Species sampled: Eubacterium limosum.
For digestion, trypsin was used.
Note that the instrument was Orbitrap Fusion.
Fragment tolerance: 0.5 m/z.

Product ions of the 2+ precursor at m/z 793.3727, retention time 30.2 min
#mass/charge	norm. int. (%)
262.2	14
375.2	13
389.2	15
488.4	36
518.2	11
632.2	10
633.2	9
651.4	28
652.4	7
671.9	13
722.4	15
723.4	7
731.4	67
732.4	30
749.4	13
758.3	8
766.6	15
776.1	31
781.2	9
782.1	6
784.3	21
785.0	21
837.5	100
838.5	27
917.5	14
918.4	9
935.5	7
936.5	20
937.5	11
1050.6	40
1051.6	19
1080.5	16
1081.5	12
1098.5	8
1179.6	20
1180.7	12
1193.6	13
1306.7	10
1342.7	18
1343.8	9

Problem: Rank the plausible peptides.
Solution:
#1 ENYENVDAYLLDK | 99%

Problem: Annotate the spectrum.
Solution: y2 (262.2) | y3 (375.2) | y4 (488.4) | y5 (651.4) | y6 (722.4) | y7 (837.5) | y8 (936.5) | y9 (1050.6) | y10 (1179.6) | y11 (1342.7) | y11^2 (671.9) | b6 (749.4) | b8 (935.5) | b9 (1098.5) | b3-18 (389.2) | b4-18 (518.2) | b5-18 (632.2) | b6-18 (731.4) | b8-18 (917.5) | b9-18 (1080.5) | b10-18 (1193.6) | b11-18 (1306.7) | precursor-18^2 (784.3) | y5 M+1 (652.4) | y6 M+1 (723.4) | b6-18 M+1 (732.4) | y7 M+1 (838.5) | b8-18 M+1 (918.4) | y8 M+1 (937.5) | y9 M+1 (1051.6) | y10 M+1 (1180.7) | y11 M+1 (1343.8)

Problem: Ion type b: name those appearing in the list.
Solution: b6, b8 and b9.

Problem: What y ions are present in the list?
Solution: y2, y3, y4, y5, y6, y7, y8, y9, y10 and y11.

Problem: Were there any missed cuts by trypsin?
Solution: No missed sites.